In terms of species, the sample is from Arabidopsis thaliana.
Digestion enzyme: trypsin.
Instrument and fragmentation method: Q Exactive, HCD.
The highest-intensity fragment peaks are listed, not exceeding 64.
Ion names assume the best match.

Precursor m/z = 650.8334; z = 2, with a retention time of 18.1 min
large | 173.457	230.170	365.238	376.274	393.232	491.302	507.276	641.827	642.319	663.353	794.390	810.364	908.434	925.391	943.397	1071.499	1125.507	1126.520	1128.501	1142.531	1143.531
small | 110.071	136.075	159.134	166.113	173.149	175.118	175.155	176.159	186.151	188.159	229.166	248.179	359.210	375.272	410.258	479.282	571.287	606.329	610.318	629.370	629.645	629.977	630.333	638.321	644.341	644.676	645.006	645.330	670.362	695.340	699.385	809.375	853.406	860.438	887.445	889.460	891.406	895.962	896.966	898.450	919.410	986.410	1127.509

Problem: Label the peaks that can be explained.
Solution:
mz,ion
376.274,y1
491.302,y2
606.329,y3
663.353,y4
794.390,y5
908.434,y6
393.232,b1
507.276,b2
638.321,b3
695.340,b4
810.364,b5
925.391,b6
891.406,y6-17
365.238,a1
479.282,a2
610.318,a3
641.827,p-18(2+)
642.319,p-17(2+)
136.075,imm(Y)
230.170,intact tag

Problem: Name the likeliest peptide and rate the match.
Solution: [TMT6plex]-YNMGDDK[TMT6plex]
ID confidence: 0.99

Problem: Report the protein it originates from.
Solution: Calcium-dependent protein kinase 3 (CPK3, Q42479), residues 483 to 489; number of other genes with the same peptide: 1.